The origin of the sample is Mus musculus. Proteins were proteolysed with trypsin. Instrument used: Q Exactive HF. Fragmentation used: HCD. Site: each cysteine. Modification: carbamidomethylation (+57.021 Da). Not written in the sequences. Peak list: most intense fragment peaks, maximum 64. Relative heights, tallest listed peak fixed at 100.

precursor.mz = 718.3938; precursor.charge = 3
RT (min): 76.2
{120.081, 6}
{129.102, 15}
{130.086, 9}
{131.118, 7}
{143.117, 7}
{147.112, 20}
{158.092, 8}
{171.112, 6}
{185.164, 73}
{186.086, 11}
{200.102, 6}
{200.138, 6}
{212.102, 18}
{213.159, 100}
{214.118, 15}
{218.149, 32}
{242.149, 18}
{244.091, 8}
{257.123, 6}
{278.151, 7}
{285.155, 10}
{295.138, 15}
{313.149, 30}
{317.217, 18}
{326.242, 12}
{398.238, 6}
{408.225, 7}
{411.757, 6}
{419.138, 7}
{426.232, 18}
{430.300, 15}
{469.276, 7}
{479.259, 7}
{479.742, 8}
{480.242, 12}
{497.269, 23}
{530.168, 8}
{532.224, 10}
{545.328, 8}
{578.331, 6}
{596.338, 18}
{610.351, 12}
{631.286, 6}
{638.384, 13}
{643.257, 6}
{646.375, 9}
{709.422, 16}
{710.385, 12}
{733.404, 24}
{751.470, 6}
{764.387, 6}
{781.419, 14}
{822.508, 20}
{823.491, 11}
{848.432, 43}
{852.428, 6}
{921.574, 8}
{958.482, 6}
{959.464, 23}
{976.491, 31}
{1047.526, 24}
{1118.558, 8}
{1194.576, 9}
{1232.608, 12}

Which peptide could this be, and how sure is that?
LVIPNTLAVNAAQDSTDLVAK
How sure: secure, 99%

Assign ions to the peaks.
129.102: y1-H2O, 130.086: y1-NH3, 143.117: int. AV-CO, 147.112: y1, 158.092: int. NA-CO, 171.112: int. AV, 185.164: a2, 186.086: int. NA, 200.102: int. AQ, 200.138: y2-H2O, 212.102: int. PN, 213.159: b2, 214.118: int. VN, 218.149: y2, 244.091: int. QD, 257.123: int. NAA, 285.155: int. AVN, 295.138: int. PNT-H2O, 313.149: int. PNT, 317.217: y3, 326.242: b3, 398.238: int. LAVN, 419.138: int. DSTD, 426.232: int. IPNT, 430.300: y4, 479.742: y9-H2O 2+, 497.269: int. PNTLA, 545.328: y5, 596.338: int. PNTLAV, 638.384: b6, 646.375: y6, 733.404: y7, 751.470: b7, 822.508: b8, 848.432: y8, 921.574: b9, 958.482: y9-H2O, 959.464: y9-NH3, 976.491: y9, 1047.526: y10, 1118.558: y11, 1232.608: y12